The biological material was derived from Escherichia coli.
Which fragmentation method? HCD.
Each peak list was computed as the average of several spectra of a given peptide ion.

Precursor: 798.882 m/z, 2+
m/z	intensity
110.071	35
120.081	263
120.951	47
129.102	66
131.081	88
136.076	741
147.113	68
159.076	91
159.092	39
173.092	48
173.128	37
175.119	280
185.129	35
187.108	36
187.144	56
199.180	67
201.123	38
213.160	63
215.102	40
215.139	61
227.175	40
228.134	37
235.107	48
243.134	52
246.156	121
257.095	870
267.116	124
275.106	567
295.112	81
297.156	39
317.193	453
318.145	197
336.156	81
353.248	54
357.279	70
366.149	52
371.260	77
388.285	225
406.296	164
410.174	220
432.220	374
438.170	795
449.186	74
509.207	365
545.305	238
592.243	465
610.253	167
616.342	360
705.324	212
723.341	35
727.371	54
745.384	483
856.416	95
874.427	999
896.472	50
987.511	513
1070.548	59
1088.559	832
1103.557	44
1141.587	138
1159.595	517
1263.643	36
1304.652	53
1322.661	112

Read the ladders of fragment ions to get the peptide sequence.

A precursor at m/z 798.882 with charge 2+ means a neutral mass of 1595.749 Da.

The y series goes from the C-terminus, and its starting value is water plus a proton (19.018):
y1 175.119: +156.101 = R
y2 246.156: +71.037 = A
y3 317.193: +71.037 = A
y4 432.220: +115.027 = D
y5 545.305: +113.085 = L/I
y6 616.342: +71.037 = A
y7 745.384: +129.042 = E
y8 874.427: +129.043 = E
y9 987.511: +113.084 = L/I
y10 1088.559: +101.048 = T
y11 1159.595: +71.036 = A
y12 1322.661: +163.066 = Y
Difference between MH+ and the last y ion: 274.10 = residues left unassigned

Start at 1.007 (a proton) and follow the b series from the N-terminus:
b2 275.106: +274.099 = perhaps H + H
b3 438.170: +163.064 = Y
b4 509.207: +71.037 = A
b5 610.253: +101.046 = T
b6 723.341: +113.088 = L/I

So far the sequence reads [274.099 Da]YATLEEALDAAR, with masses in place of the unread parts. Mass does not tell L from I, so L stands for either.

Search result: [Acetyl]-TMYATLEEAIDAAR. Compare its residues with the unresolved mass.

- [Acetyl]-TM: calculated 274.099, observed 274.099
Peptide mass: 1595.750 Da (calculated).

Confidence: near certain
Explained peaks: imm Y at 136.076, int AT at 173.092, y1 at 175.119, int AI at 185.129, int TL-CO at 187.144, int TL at 215.139, int YA at 235.107, int LE at 243.134, y2 at 246.156, b2-H2O at 257.095, int MY-CO at 267.116, b2 at 275.106, int MY at 295.112, y3 at 317.193, int YAT-H2O at 318.145, int YAT at 336.156, int MYA at 366.149, a3 at 410.174, y4 at 432.220, b3 at 438.170, b4 at 509.207, y5 at 545.305, b5-H2O at 592.243, b5 at 610.253, y6 at 616.342, b6-H2O at 705.324, b6 at 723.341, y7 at 745.384, y8-H2O at 856.416, y8 at 874.427, y9 at 987.511, y10-H2O at 1070.548, y10 at 1088.559, y11-H2O at 1141.587, y11 at 1159.595, y12-H2O at 1304.652, y12 at 1322.661